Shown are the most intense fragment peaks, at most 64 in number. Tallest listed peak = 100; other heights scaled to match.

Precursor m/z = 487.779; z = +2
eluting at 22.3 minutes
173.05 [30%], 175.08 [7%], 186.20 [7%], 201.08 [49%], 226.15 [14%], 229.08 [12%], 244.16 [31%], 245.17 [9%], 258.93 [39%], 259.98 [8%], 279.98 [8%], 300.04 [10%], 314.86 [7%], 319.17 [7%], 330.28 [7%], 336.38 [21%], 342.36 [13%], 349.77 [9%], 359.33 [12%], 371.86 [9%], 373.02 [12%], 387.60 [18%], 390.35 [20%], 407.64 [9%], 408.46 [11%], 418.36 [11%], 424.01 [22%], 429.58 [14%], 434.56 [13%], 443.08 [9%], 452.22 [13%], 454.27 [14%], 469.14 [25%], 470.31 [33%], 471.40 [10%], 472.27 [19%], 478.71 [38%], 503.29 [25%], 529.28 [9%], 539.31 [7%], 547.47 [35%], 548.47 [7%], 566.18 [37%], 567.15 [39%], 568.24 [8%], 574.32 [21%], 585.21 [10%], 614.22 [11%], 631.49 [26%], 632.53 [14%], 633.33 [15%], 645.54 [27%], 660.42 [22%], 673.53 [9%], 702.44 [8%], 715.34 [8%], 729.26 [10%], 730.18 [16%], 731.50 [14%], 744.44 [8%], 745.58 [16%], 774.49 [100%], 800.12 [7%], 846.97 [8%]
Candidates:
- SLEAALATAK (prob. 0.99)
Modifications: none
Theoretical neutral mass: 973.5444 Da
Matched intensity: 33%
Bond coverage: 6 of 9
Protein match: Glutamine synthetase (glnA_1, A0A136WDX0)
Location: 637-646
Protein's organism: Anaerotignum neopropionicum
Neutral mass: 973.543 Da
Residues whose order the peaks leave open: S1-L2, T8-K10
Fragment assignments: 173.05 is a2, 201.08 is b2, 319.17 is y3, 330.28 is b3, 390.35 is y4, 454.27 is b5-18, 472.27 is b5, 478.71 is prec-18^2+, 503.29 is y5, 574.32 is y6, 585.21 is b6, 645.54 is y7, 774.49 is y8

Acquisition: The study's record names Acetobacterium wieringae and Anaerotignum neopropionicum DSM 3847. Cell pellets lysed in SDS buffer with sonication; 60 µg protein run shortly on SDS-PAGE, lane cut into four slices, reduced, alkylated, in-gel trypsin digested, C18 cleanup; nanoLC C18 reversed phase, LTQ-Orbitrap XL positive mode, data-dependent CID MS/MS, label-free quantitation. Proteins were cut into peptides with trypsin. Acquired with CID fragmentation. Low-resolution MS/MS; allow 0.5 m/z on fragment masses.